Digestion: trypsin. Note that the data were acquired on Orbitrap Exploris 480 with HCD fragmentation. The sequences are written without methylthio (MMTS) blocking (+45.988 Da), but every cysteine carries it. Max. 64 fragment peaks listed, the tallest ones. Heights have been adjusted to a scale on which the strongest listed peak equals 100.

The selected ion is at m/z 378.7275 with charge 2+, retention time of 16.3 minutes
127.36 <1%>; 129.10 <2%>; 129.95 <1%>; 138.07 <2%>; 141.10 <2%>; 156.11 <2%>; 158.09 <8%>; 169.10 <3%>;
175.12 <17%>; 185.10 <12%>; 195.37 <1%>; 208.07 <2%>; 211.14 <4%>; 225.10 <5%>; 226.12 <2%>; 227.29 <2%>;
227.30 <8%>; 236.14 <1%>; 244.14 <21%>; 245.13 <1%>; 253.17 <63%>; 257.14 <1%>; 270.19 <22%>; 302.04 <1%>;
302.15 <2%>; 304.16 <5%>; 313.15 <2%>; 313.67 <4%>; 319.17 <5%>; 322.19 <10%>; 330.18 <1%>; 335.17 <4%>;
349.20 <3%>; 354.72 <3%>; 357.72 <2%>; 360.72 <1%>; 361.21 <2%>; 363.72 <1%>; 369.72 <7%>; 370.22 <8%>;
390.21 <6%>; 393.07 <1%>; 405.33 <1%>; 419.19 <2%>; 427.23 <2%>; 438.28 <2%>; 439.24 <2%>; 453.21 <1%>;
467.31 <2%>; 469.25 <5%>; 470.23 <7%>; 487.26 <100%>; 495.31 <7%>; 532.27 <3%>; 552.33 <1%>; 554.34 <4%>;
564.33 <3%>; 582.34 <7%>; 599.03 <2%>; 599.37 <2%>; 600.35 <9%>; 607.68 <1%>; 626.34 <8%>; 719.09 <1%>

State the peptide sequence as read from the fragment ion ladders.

For precursor m/z 378.7275 and charge 2+: neutral mass 755.440 Da.

y series, C-terminal end first, starting from the mass of water plus a proton (19.018):
y1 175.12: +156.10 = R
y3 319.17: +144.05 = a mass that would fit G + S
y4 390.21: +71.04 = A
y5 487.26: +97.05 = P
Last y ion to whole peptide (MH+): 269.19 = a mass that would fit L/I + R

For the b series, read from the N-terminus and start from a proton (1.007):
b2 270.19: +269.18 = a mass that would fit L/I + R
b4 438.28: +168.09 = a mass that would fit A + P
b5 495.31: +57.03 = G
b6 582.34: +87.03 = S
From the final b ion to the full peptide (MH+, water subtracted): 156.10 = R

Result: [gap 269.18]PAGSR, incomplete where a mass is shown.

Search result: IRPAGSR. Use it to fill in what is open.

- IR: calculated 269.185, observed 269.18
The peptide's calculated mass is 755.440 Da.

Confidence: confident
Fragment annotation:
ion	m/z
y1	175.12
y3	319.17
y4	390.21
y5	487.26
y5^2	244.14
y6^2	322.19
b2	270.19
b4	438.28
b5	495.31
b6	582.34
y1-NH3	158.09
y2-NH3	245.13
y3-NH3	302.15
y5-H2O	469.25
y5-NH3	470.23
y6-NH3	626.34
y6-NH3^2	313.67
b2-NH3	253.17
b6-H2O	564.33
a5	467.31
a6	554.34
prec-H2O^2	369.72
prec-NH3^2	370.22
internal-PA-CO	141.10
internal-PA	169.10
internal-PAG	226.12
internal-PAGS	313.15